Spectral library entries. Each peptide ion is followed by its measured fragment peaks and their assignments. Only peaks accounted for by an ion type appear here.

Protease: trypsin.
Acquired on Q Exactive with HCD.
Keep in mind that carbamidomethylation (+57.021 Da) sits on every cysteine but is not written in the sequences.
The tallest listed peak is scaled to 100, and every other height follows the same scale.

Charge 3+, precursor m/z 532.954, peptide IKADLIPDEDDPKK
• 129.102, 85 "y1-H2O"
• 130.086, 7 "y1-NH3"
• 147.113, 12 "y1"
• 185.092, 9 "internal-PD-CO"
• 199.181, 5 "internal-LI-CO"
• 213.087, 21 "internal-PD"
• 226.155, 47 "internal-PK"
• 227.177, 5 "internal-LI"
• 229.119, 4 "internal-DL"
• 242.187, 9 "b2"
• 275.208, 8 "y2"
• 300.156, 29 "internal-ADL"
• 342.130, 11 "internal-PDE"
• 342.202, 4 "internal-DLI"
• 354.250, 5 "y3-H2O"
• 360.103, 4 "internal-DED"
• 372.261, 100 "y3"
• 410.239, 7 "b4-H2O"
• 413.240, 9 "internal-ADLI"
• 428.250, 30 "b4"
• 457.157, 10 "internal-PDED"
• 463.218, 4 "y8-H2O(2+)"
• 472.223, 31 "y8(2+)"
• 475.131, 4 "internal-DEDD"
• 487.288, 9 "y4"
• 513.343, 14 "a5"
• 523.322, 5 "b5-H2O"
• 541.335, 63 "b5"
• 572.184, 50 "internal-PDEDD"
• 602.316, 8 "y5"
• 626.425, 6 "a6"
• 654.418, 21 "b6"
• 713.346, 5 "y6-H2O"
• 731.355, 21 "y6"
• 828.369, 4 "y7-H2O"
• 846.387, 31 "y7"
• 925.427, 5 "y8-H2O"
• 943.436, 95 "y8"
Confidence: 99%

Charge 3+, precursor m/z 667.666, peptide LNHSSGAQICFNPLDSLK
• 101.072, 19 "imm(Q)"
• 110.072, 19 "imm(H)"
• 120.081, 78 "imm(F)"
• 129.066, 9 "internal-GA"
• 129.102, 18 "y1-H2O"
• 133.043, 38 "imm(C(cam))"
• 147.113, 12 "y1"
• 279.171, 11 "y5-H2O(2+)"
• 280.111, 16 "internal-CF-CO"
• 308.107, 7 "internal-CF"
• 326.172, 20 "internal-PLD"
• 336.700, 7 "y6(2+)"
• 347.227, 17 "y3"
• 365.196, 10 "b3"
• 398.192, 16 "b8(2+)"
• 413.201, 14 "internal-PLDS"
• 422.148, 13 "internal-CFN"
• 440.213, 7 "internal-NPLD"
• 452.223, 7 "b4"
• 454.733, 7 "b9(2+)"
• 462.258, 15 "y4"
• 526.291, 7 "internal-PLDSL"
• 575.331, 14 "y5"
• 596.282, 12 "b6"
• 672.393, 100 "y6"
• 769.411, 10 "y7-NH3"
• 778.346, 11 "b8-NH3"
• 786.437, 42 "y7"
• 795.374, 87 "b8"
• 891.434, 10 "b9-NH3"
• 908.457, 29 "b9"
• 933.504, 56 "y8"
• 1068.481, 9 "b10"
• 1093.532, 53 "y9"
• 1206.612, 18 "y10"
Confidence: 99%

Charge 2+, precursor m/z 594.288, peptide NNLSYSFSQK
• 120.080, 13 "imm(F)"
• 129.102, 18 "y1-H2O"
• 136.075, 19 "imm(Y)"
• 147.113, 17 "y1"
• 201.098, 7 "a2"
• 212.067, 49 "b2-NH3"
• 216.098, 8 "internal-SQ"
• 229.093, 95 "b2"
• 235.107, 9 "internal-SF"
• 257.159, 8 "y2-H2O"
• 258.144, 17 "y2-NH3"
• 275.173, 9 "y2"
• 320.122, 9 "internal-SYS-H2O"
• 325.153, 11 "b3-NH3"
• 338.134, 7 "internal-SYS"
• 342.179, 30 "b3"
• 345.177, 7 "y3-NH3"
• 362.202, 39 "y3"
• 412.181, 7 "b4-NH3"
• 509.270, 22 "y4"
• 596.302, 43 "y5"
• 759.362, 53 "y6"
• 846.401, 100 "y7"
• 941.459, 7 "y8-H2O"
• 959.482, 38 "y8"
Confidence: 99%

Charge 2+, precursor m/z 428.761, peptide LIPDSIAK
• 129.103, 9 "y1-H2O"
• 130.086, 5 "y1-NH3"
• 147.113, 9 "y1"
• 157.133, 5 "internal-IA-CO"
• 185.092, 4 "internal-PD-CO"
• 185.129, 9 "internal-IA"
• 199.181, 100 "a2"
• 200.140, 2 "y2-H2O"
• 201.123, 5 "y2-NH3"
• 213.087, 12 "internal-PD"
• 218.150, 15 "y2"
• 227.176, 14 "b2"
• 282.109, 10 "internal-PDS-H2O"
• 300.119, 26 "internal-PDS"
• 315.677, 37 "y6(2+)"
• 331.235, 4 "y3"
• 413.203, 11 "internal-IPDS"
• 418.266, 23 "y4"
• 484.242, 8 "internal-PDSIA"
• 533.294, 19 "y5"
• 612.330, 4 "y6-H2O"
• 630.346, 96 "y6"
Confidence: 99%